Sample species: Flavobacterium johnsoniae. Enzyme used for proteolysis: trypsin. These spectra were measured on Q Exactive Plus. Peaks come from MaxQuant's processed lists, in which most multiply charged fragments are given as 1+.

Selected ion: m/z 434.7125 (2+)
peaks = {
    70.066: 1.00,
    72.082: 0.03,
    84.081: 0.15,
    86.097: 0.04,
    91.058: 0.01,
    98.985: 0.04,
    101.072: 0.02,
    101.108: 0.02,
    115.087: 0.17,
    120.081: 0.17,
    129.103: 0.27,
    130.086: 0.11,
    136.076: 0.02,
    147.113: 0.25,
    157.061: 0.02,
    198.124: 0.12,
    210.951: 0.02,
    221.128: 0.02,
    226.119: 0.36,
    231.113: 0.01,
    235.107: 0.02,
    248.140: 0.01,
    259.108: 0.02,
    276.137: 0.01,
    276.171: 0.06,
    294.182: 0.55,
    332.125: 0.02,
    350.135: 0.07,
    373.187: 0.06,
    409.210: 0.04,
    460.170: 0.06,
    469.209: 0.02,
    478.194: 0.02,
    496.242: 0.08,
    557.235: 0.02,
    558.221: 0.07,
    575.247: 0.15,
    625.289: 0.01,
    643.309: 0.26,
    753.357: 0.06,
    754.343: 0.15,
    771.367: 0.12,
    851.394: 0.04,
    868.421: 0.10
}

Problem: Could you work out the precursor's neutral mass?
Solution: In daltons, 867.410, from (m/z − 1.00728) × 2.

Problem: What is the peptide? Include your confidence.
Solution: PQFSDFK
ID confidence: very high, 99%

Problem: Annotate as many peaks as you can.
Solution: immonium P at 70.066 | immonium K-NH3 at 84.081 | immonium Q at 101.072 | immonium K at 101.108 | immonium F at 120.081 | y1-H2O at 129.103 | y1-NH3 at 130.086 | y1 at 147.113 | a2 at 198.124 | b2 at 226.119 | internal FS at 235.107 | internal QF-CO at 248.140 | internal QF at 276.137 | y2-H2O at 276.171 | y2 at 294.182 | internal FSD-H2O at 332.125 | internal FSD at 350.135 | b3 at 373.187 | y3 at 409.210 | internal QFSD at 478.194 | y4 at 496.242 | b5-H2O at 557.235 | b5-NH3 at 558.221 | b5 at 575.247 | y5 at 643.309 | y6-H2O at 753.357 | y6-NH3 at 754.343 | y6 at 771.367 | prec at 868.421